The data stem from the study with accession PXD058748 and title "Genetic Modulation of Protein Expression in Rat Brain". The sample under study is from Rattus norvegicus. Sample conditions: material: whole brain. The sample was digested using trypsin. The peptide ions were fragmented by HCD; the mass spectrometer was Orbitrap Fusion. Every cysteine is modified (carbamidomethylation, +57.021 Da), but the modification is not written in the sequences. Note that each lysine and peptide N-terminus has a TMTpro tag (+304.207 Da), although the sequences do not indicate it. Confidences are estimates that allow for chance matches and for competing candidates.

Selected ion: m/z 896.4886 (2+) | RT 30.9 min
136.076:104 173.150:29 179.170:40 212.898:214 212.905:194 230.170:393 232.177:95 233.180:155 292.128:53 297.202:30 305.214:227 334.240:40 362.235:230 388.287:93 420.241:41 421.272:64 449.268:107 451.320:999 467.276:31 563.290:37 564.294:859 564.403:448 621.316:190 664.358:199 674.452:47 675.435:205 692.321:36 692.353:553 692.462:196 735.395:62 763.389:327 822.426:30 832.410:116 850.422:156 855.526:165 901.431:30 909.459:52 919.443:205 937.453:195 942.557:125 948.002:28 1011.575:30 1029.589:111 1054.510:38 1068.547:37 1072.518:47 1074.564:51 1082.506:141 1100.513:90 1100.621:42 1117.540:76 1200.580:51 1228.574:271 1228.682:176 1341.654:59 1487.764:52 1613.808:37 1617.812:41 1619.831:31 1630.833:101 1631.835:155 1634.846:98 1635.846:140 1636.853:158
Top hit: GSDGAASSYQLK
ID confidence: 99%
Other contenders: none found
Mods: only the fixed ones
Monoisotopic mass: 1790.9660 Da
Fragment annotation: {"Y immonium": 136.076, "internal YQ": 292.128, "intact tag": 305.214, "a1": 334.240, "b1": 362.235, "a2": 421.272, "b2": 449.268, "y1": 451.320, "b3": 564.294, "y2": 564.403, "b4": 621.316, "a5": 664.358, "y3-H2O": 674.452, "y3-NH3": 675.435, "b5": 692.353, "y3": 692.462, "a6": 735.395, "b6": 763.389, "a7": 822.426, "b7-H2O": 832.410, "b7": 850.422, "y4": 855.526, "a8": 909.459, "b8-H2O": 919.443, "b8": 937.453, "y5": 942.557, "y6-H2O": 1011.575, "y6": 1029.589, "a9": 1072.518, "b9-H2O": 1082.506, "b9": 1100.513, "y7": 1100.621, "a10": 1200.580, "b10": 1228.574, "y9": 1228.682, "b11": 1341.654}